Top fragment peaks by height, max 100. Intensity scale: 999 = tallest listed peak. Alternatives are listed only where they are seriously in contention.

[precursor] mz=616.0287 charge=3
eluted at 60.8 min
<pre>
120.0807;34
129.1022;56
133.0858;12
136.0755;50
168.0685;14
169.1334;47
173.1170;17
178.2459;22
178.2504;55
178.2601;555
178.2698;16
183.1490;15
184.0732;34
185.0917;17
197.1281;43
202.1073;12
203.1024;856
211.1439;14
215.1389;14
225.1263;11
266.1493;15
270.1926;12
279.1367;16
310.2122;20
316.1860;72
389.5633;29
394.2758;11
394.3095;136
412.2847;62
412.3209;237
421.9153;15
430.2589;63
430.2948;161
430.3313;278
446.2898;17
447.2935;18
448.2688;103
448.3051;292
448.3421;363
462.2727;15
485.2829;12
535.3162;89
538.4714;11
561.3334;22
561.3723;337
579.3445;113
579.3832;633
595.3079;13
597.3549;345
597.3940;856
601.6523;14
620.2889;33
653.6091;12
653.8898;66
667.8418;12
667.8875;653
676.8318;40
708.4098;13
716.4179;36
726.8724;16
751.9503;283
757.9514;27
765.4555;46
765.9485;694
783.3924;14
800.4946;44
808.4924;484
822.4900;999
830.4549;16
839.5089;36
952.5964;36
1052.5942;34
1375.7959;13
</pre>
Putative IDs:
1) LRQSPRAFIPPAPVLPS (90%)
Modifications: none
Error: +1.0 ppm
Matched intensity: 36%
Bond coverage: 7 of 16
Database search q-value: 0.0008
Taxon: Homo sapiens
Order not shown by the fragments: L1-R2, Q3-S4, P5-I9, P10-A12, P16-S17
Fragment matches:
  120.0807 F immonium
  185.0917 y2-H2O
  203.1024 y2
  266.1493 internal PPA
  270.1926 b2
  310.2122 internal PVL
  316.1860 y3
  462.2727 internal PPAPV
  485.2829 b4
  535.3162 b9²⁺
  667.8875 b12²⁺
  716.4179 b13²⁺
  765.9485 b14²⁺
  822.4900 b15²⁺
  1052.5942 b9-NH3

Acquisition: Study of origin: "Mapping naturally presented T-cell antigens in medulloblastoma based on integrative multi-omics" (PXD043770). The sample derives from Homo sapiens. Proteolytic digestion was not part of the sample preparation. Note that the data were acquired on Orbitrap Fusion Lumos with HCD fragmentation.